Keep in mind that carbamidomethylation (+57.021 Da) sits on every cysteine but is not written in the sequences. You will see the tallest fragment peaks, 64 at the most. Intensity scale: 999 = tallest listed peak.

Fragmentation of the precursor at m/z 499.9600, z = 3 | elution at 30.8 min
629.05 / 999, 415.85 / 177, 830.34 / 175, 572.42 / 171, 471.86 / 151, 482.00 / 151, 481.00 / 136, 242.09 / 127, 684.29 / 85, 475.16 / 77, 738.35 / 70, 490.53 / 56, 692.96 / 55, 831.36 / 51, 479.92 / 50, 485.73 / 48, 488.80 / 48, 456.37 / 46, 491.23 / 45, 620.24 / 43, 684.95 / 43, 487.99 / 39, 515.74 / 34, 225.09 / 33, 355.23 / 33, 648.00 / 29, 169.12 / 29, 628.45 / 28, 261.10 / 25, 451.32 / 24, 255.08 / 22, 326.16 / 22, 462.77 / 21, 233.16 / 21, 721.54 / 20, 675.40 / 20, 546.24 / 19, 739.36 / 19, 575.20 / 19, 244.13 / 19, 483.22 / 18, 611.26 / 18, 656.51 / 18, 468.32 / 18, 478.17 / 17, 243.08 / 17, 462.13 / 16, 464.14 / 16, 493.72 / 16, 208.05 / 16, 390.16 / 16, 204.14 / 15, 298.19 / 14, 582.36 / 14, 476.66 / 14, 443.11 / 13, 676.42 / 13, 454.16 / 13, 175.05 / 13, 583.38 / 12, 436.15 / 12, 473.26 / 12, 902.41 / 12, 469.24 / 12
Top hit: LQLIKVQEGVGEGK
How sure: 0.99
Precursor error: +1.3 ppm
Explained intensity: 44%
Bond coverage: 5 of 13
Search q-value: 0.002
Termini: one end was not made by the enzyme
Residues the ladder does not order: K5-E12, G13-K14
Peak labels:
225.09 b2-NH3
242.09 b2
355.23 b3
451.32 b4-NH3
515.74 y10++
572.42 y11++
629.05 y12++
648.00 b12++
684.29 y13-NH3++ or y13-H2O++
692.96 y13++

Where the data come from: The sample: run type: standard; material: synthetic tryptic peptide pool. Setup: Orbitrap Fusion ETD, CID. Fragment m/z values are accurate only to about 0.5. The peptides are synthetic standards.